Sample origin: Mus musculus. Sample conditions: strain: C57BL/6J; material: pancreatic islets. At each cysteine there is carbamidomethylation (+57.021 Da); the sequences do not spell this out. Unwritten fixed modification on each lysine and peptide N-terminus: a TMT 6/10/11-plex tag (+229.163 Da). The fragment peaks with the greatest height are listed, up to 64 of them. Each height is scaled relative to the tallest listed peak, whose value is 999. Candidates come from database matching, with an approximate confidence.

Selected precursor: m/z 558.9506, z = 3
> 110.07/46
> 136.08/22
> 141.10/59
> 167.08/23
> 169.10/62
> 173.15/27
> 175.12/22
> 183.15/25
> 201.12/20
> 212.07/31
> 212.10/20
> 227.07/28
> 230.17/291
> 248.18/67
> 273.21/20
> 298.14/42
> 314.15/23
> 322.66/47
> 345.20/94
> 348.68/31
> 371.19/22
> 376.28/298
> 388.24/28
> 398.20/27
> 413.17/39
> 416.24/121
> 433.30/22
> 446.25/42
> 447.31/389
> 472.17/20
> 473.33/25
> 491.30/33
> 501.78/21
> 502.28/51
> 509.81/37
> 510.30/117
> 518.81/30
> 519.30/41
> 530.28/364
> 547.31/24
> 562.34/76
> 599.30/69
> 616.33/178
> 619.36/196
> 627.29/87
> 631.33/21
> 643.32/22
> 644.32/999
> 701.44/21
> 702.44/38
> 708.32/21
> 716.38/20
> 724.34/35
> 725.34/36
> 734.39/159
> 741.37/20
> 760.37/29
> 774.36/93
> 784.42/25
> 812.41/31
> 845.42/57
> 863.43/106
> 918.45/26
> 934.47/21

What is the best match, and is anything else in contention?
DANNPAEN(deam)GDAK, probability 0.99

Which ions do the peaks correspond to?
ion	m/z
PA-CO internal	141.10
PA internal	169.10
NP internal	212.10
tag ion	230.17
PAE internal	298.14
b1	345.20
y1	376.28
a2	388.24
PAEN(deam) internal	413.17
b2	416.24
y2	447.31
a3	502.28
b3	530.28
y3	562.34
a4	616.33
y4	619.36
b4-NH3	627.29
b4	644.32
y5-H2O	716.38
b5-NH3	724.34
y5	734.39
b5	741.37
a6	784.42
b6	812.41
y6-H2O	845.42
y6	863.43
y7	934.47

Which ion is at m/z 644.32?
mz=644.32; ion=b4; description=the first 4 residues (DANN), charge 1+